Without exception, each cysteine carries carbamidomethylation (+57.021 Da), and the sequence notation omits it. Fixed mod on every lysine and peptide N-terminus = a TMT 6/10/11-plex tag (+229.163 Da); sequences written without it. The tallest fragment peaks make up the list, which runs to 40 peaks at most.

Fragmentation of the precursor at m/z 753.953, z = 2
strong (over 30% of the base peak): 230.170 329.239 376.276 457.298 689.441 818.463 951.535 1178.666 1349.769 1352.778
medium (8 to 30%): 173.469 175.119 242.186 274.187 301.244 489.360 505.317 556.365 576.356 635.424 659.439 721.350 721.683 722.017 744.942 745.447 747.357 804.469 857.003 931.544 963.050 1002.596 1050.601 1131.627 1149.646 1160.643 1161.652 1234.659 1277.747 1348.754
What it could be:
#1 VQVFDIAEK | 99%
Modified residues: only the fixed ones; Chemical formula: C64[13C]8H117N13[15N]2O19; Theoretical neutral mass: 1505.8859 Da; Share of listed intensity explained: 62%; Bonds covered: 8 of 8; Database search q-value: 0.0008; Organism: Chlamydomonas reinhardtii; Precursor neutral mass: 1505.891 Da; Residues whose order the peaks leave open: none
Annotated peaks: 230.170 cleaved tag; 301.244 a1; 329.239 b1; 376.276 y1; 457.298 b2; 505.317 y2; 556.365 b3; 576.356 y3; 689.441 y4; 744.942 p-18^2+; 745.447 p-18^2+ M+1; 804.469 y5; 818.463 b5; 931.544 b6; 951.535 y6; 1050.601 y7; 1131.627 b8; 1160.643 y8-18; 1178.666 y8

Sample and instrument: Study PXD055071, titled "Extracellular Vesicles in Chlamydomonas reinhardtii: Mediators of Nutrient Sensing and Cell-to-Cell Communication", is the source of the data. The sample derives from Chlamydomonas reinhardtii. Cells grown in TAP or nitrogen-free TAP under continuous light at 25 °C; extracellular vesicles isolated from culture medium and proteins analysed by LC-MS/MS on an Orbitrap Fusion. Conditions of this sample: material: extracellular vesicles from culture medium. The enzyme used for digestion was trypsin. Instrument used: Orbitrap Fusion. Fragmentation used: HCD.